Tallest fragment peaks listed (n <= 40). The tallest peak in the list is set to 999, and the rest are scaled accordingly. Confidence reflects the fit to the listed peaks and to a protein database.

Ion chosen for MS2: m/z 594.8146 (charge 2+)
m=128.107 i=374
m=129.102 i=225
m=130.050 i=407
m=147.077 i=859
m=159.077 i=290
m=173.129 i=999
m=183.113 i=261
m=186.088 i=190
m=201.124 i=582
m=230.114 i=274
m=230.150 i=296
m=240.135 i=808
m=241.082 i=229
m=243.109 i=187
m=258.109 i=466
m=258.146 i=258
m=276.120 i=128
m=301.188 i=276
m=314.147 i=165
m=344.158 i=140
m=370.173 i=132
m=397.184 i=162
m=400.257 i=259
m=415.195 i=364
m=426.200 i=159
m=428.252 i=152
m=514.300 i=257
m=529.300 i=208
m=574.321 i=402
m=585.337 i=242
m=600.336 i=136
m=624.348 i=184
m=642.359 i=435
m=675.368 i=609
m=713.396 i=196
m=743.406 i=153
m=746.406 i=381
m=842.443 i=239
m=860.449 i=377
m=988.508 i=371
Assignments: y1 = 147.077, y2 = 276.120, y5 = 574.321, y6 = 675.368, y7 = 746.406, y8 = 860.449, y10 = 988.508, b2 = 201.124, b3 = 258.146, b8 = 743.406, y1-NH3 = 130.050, y2-H2O = 258.109, y8-H2O = 842.443, b2-H2O = 183.113, b3-H2O = 240.135, b5-NH3 = 426.200, a2 = 173.129, a3 = 230.150, internal TG = 159.077, internal AN = 186.088, internal TGA = 230.114, internal GAN = 243.109, internal ATK = 301.188, internal GANA = 314.147, internal TGAN = 344.158, internal ATKV = 400.257, internal KVAE = 428.252
Possible identities:
#1 VTGANATKVAEQ (confidence 99%)
Modified residues: none | Error: +0.0 ppm | Intensity explained: 75% | Source protein: Probable electron transfer flavoprotein subunit alpha, mitochondrial (F27D4.1, Q93615) | Organism: Caenorhabditis elegans | Neutral mass: 1187.615 Da | Termini: one end was not made by the enzyme

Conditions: Origin (species): Caenorhabditis elegans. Sample details: strain: syp-4::ha(ie29); gfp::cosa-1(meIs8); genotype: HA-tagged SYP-4, GFP-tagged COSA-1; material: meiotic nuclei from germline; time: young adult (48 hours after L1); medium: peptone-enriched nematode growth medium with E. coli OP50; treatment: bait: anti-HA antibody (SYP-4::HA); extract: anti-HA immunoprecipitation, in-gel digestion. Digestion of the proteins employed chymotrypsin.